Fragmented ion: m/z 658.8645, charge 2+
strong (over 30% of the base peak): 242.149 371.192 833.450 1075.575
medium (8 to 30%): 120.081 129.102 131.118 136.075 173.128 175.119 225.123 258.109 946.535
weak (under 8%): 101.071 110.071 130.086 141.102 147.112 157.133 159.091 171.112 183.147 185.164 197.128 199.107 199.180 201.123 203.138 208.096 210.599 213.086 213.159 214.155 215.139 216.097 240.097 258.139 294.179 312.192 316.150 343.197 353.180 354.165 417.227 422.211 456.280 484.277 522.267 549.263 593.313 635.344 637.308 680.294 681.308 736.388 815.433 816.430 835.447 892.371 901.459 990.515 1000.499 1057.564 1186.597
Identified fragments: 175.12 = y1+ +R, 522.27 = y4+ +FAE, 635.34 = y5+ +L, 833.45 = y7+ +PT, 417.23 = y7++, 946.54 = y8+ +I, 1075.58 = y9+ +E, 242.15 = b2+ +LQ, 371.19 = b3+ +E, 484.28 = b4+ +I, 815.43 = y7-H2O+, 816.43 = y7-NH3+, 1057.56 = y9-H2O+, 1186.60 = y10-NH3+, 593.31 = y10-H2O++, 225.12 = b2-NH3+, 353.18 = b3-H2O+, 354.17 = b3-NH3+, 214.16 = a2+, 343.20 = a3+, 456.28 = a4+, 171.11 = int. PT-CO, 197.13 = int. TL-H2O, 199.11 = int. PT, 215.14 = int. TL, 240.10 = int. QE-H2O, 258.11 = int. QE, 294.18 = int. IPT-H2O, 312.19 = int. IPT, 101.07 = imm Q, 120.08 = imm F
Sequence: LQEIPTLFAER
Assignment confidence: almost certain, 99%
Mods: none
Monoisotopic mass: 1315.7136 Da
Precursor error: +0.6 ppm
Matched intensity: 73%
Backbone bonds with an ion: 6 of 10
Precursor neutral mass: 1315.714 Da
Order taken from the database: L1-Q2, P5-T6, F8-E10

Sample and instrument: Protease: trypsin. Instrument: Q Exactive HF.